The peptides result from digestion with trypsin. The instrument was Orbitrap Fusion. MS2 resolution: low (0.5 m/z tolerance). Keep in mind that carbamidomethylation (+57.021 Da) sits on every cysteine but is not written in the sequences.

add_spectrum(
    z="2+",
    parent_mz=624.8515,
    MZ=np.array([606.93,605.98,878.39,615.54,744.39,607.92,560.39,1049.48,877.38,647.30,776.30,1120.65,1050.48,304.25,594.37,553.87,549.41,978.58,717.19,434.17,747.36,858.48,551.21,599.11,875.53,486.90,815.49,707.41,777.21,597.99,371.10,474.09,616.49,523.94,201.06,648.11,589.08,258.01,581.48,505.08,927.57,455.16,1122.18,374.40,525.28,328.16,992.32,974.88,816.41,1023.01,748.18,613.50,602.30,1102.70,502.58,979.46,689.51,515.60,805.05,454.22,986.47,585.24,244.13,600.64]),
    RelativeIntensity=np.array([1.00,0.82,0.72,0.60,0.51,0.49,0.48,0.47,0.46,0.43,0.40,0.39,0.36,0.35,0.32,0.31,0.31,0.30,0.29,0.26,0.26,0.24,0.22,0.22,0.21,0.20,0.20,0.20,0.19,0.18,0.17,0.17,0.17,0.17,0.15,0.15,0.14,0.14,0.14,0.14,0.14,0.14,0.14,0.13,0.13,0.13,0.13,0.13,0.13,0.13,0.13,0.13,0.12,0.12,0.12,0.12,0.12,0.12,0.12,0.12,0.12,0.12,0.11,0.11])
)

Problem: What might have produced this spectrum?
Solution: KAAYALEQNLK
Confidence: 99%
Close rivals: none in contention

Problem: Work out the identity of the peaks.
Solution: y6 744.39; y7 815.49; y8 978.58; y9 1049.48; y9^2 525.28; y10 1120.65; b4 434.17; b5 505.08; b7 747.36; b8 875.53; b10 1102.70; b8-NH3 858.48; y3 or b7^2 374.40; parent-H2O^2 615.54; b7 isotope 748.18; y7 isotope 816.41; y8 isotope 979.46; y9 isotope 1050.48

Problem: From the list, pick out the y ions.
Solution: y6, y7, y8, y9 and y10.